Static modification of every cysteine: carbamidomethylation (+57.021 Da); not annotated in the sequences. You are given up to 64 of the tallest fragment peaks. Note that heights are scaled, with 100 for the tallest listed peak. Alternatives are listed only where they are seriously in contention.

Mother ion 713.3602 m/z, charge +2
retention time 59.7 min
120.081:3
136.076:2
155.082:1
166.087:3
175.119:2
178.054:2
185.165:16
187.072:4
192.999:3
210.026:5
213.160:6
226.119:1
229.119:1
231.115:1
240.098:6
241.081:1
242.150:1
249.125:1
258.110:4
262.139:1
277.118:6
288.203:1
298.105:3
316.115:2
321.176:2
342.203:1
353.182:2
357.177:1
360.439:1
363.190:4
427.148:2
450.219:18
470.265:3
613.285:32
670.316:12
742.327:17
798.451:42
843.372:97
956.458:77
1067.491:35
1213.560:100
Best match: LVEQLTEYSTDK (0.99)
PTMs: none
Formula: C62H100N14O24
Precursor mass error: +1.7 ppm
Matched intensity: 81%
Bonds covered: 9 of 11
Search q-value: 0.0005
Source protein: Gamma-parvin (PARVG, Q9HBI0)
Organism: Homo sapiens
Measured neutral mass: 1424.706 Da
Order taken from the database: L1-V2, D11-K12
Fragment ions:
120.081:3 "unassigned"
136.076:2 "Y immonium"
155.082:1 "unassigned"
166.087:3 "unassigned"
175.119:2 "unassigned"
178.054:2 "unassigned"
185.165:16 "a2"
187.072:4 "unassigned"
192.999:3 "unassigned"
210.026:5 "unassigned"
213.160:6 "b2"
226.119:1 "unassigned"
229.119:1 "int VE"
231.115:1 "unassigned"
240.098:6 "int EQ-H2O"
241.081:1 "unassigned"
242.150:1 "int QL"
249.125:1 "unassigned"
258.110:4 "int EQ"
262.139:1 "y2"
277.118:6 "unassigned"
288.203:1 "unassigned"
298.105:3 "unassigned"
316.115:2 "unassigned"
321.176:2 "unassigned"
342.203:1 "b3"
353.182:2 "unassigned"
357.177:1 "int VEQ"
360.439:1 "unassigned"
363.190:4 "y3"
427.148:2 "unassigned"
450.219:18 "y4"
470.265:3 "b4"
613.285:32 "y5"
670.316:12 "unassigned"
742.327:17 "y6"
798.451:42 "unassigned"
843.372:97 "y7"
956.458:77 "y8"
1067.491:35 "y9-NH3"
1213.560:100 "y10"

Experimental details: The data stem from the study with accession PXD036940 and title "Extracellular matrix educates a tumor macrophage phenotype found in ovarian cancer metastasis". Sample origin: Homo sapiens. Recorded for this sample: clinical group: ovarian cancer metastasis; extract: ECM enrichment, urea solubilization, trypsin digest. The digestion used trypsin. Data were collected on Q Exactive.